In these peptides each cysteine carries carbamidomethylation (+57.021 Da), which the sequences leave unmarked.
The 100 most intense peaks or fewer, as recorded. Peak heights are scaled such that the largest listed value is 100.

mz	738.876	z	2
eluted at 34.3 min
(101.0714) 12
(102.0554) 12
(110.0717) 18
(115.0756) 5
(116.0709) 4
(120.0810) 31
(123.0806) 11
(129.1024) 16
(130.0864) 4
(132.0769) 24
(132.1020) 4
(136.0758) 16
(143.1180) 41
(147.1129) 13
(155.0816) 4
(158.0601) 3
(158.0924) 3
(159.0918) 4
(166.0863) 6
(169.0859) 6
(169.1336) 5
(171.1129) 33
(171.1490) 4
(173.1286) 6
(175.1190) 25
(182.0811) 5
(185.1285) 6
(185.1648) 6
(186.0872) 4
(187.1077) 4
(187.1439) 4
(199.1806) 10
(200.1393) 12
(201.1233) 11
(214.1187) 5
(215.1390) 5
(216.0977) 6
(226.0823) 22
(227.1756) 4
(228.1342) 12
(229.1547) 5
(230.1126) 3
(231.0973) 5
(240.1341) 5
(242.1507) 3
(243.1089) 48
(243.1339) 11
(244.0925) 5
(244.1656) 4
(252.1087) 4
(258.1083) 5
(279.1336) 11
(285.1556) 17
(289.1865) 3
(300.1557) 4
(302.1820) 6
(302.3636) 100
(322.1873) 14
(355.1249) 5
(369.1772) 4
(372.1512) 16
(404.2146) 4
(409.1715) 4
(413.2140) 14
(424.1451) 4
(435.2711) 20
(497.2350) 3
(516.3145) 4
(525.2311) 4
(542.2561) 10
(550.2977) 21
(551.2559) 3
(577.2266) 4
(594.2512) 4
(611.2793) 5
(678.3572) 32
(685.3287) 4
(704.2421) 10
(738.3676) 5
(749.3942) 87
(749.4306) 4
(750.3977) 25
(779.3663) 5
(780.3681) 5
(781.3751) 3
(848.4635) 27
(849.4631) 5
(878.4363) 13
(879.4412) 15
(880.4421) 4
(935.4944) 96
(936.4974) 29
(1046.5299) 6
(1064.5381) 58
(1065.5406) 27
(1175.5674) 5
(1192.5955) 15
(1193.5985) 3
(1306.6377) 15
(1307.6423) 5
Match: AVNQESVAQDLFR (confidence 0.99)
Formula: C63H101N19O22 | Matched intensity: 60% | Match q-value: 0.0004 | Protein match: ATP-dependent RNA helicase DeaD (deaD, A0AAP3HFJ9) | Protein positions: 504-516 | Protein's organism: Legionella pneumophila | Precursor neutral mass: 1475.737 Da | Order not fixed by the main ion series: A1-V2
Peaks accounted for:
175.1190: y1
322.1873: y2
435.2711: y3
550.2977: y4
678.3572: y5
749.3942: y6
848.4635: y7
935.4944: y8
1064.5381: y9
1192.5955: y10
1306.6377: y11
171.1129: b2
285.1556: b3
413.2140: b4
542.2561: b5
158.0924: y1-NH3
1046.5299: y9-H2O
1175.5674: y10-NH3
525.2311: b5-NH3
611.2793: b6-H2O
143.1180: a2
187.1077: int SV
214.1187: int VN
216.0977: int QD-CO
230.1126: int QE-CO
243.1089: int NQ
244.0925: int QD
258.1083: int QE
372.1512: int NQE
101.0714: Imm-Q
102.0554: Imm-E
120.0810: Imm-F
750.3977: y6 isotope
849.4631: y7 isotope
936.4974: y8 isotope
1065.5406: y9 isotope
1193.5985: y10 isotope
1307.6423: y11 isotope

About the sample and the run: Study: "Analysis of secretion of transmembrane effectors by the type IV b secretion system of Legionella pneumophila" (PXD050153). Species of origin: Legionella pneumophila. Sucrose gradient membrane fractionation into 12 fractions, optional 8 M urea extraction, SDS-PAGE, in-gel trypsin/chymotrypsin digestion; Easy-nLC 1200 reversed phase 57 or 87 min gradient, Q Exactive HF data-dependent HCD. Digestion of the proteins employed trypsin. Fragmentation technique: HCD.